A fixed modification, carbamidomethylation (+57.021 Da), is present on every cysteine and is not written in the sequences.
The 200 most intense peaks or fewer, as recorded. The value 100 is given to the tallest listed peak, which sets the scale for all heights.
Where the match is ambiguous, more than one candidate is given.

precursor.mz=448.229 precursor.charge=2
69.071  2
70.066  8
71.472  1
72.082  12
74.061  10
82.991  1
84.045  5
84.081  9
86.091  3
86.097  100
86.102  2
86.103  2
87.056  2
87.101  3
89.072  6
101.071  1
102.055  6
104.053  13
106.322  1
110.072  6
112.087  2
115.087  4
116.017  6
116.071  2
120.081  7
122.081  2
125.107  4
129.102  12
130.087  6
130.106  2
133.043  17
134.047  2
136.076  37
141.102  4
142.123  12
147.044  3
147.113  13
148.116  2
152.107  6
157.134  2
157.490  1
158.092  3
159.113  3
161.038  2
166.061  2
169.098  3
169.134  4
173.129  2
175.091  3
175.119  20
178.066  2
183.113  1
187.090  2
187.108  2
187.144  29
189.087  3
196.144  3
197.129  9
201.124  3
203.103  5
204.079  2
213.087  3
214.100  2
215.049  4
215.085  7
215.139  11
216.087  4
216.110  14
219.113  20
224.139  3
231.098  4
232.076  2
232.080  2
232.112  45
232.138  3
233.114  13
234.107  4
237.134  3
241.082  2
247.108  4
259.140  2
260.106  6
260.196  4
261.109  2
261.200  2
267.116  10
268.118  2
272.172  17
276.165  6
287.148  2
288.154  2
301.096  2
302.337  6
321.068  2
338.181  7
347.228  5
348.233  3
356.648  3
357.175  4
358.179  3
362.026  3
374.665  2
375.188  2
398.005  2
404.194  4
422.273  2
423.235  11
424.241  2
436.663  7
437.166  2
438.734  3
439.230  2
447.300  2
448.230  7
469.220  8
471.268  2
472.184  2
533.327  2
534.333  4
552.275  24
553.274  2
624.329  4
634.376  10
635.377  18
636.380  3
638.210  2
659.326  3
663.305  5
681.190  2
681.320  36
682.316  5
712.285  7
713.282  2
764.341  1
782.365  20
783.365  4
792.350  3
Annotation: [(175.119, "y1 +R"), (276.165, "y2 +T"), (423.235, "y3 +F"), (552.275, "y4 +E"), (681.320, "y5 +E"), (782.365, "y6 +T"), (215.139, "b2 +LT"), (158.092, "y1-NH3"), (259.140, "y2-NH3"), (663.305, "y5-H2O"), (197.129, "b2-H2O"), (187.144, "a2"), (448.230, "p++"), (74.061, "T immonium"), (84.045, "E-H2O immonium"), (86.097, "L/I immonium"), (102.055, "E immonium"), (112.087, "R-NH3 immonium"), (120.081, "F immonium"), (424.241, "y3 iso1"), (553.274, "y4 iso1"), (783.365, "y6 iso1")]
Possible sequences:
1) LTEEFTR | firm, 99%
Monoisotopic mass: 894.4447 Da; Explained intensity: 36%; Bonds covered: 6 of 6; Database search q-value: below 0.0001

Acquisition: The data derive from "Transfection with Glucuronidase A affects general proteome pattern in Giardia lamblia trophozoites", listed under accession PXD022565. Organism(s): Giardia duodenalis assemblage B. Sample conditions: strain: WBC6; material: trophozoites; genotype: wild type (untransfected); medium: modified TYI-S-33. The digest was prepared with trypsin. Peptides were fragmented with HCD and the spectra were recorded on Q Exactive HF.